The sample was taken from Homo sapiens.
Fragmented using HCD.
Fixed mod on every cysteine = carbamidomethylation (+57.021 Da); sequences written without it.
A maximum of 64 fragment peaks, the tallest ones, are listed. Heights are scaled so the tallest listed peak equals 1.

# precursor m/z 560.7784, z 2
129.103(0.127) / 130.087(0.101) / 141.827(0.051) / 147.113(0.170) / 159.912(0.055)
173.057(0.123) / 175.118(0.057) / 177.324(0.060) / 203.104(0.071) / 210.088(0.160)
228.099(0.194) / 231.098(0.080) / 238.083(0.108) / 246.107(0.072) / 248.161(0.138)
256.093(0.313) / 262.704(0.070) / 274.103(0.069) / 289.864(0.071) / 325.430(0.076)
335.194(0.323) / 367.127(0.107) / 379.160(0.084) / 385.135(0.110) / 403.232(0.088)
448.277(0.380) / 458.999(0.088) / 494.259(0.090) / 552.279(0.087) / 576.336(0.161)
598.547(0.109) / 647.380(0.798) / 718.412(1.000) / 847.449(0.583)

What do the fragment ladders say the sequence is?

The neutral mass is 1119.542 Da for the 2+ precursor at m/z 560.7784.

y ions: C-terminus first, starting mass water plus a proton (19.018):
y1 147.113: +128.095 = K
y2 248.161: +101.048 = T
y3 335.194: +87.033 = S
y4 448.277: +113.083 = L/I
y5 576.336: +128.059 = Q
y6 647.380: +71.044 = A
y7 718.412: +71.032 = A
y8 847.449: +129.037 = E
Difference between MH+ and the last y ion: 273.10 = a gap that fits C(+57.02) + L/I, or S + W (order open)

b ladder, starting at 1.007 for a proton, read from the N-terminus:
b2 173.057: +172.050 = a gap that fits D + G (order open)
b3 274.103: +101.046 = T

Sequence with mass gaps: (172.050 Da)TEAAQLSTK. Mass does not tell L from I, so L stands for either.

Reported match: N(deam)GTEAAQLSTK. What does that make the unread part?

172.050: N(deam)G, 172.048 by calculation
Whole peptide: calculated 1119.541 Da, measured 1119.542.

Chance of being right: 0.99
Labelled peaks:
mz,ion
129.103,y1-H2O
130.087,y1-NH3
147.113,y1
173.057,b2
203.104,internal-TE-CO
231.098,internal-TE
246.107,a3
248.161,y2
256.093,b3-H2O
274.103,b3
335.194,y3
385.135,b4-H2O
448.277,y4
494.259,y10-H2O++
576.336,y5
647.380,y6
718.412,y7
847.449,y8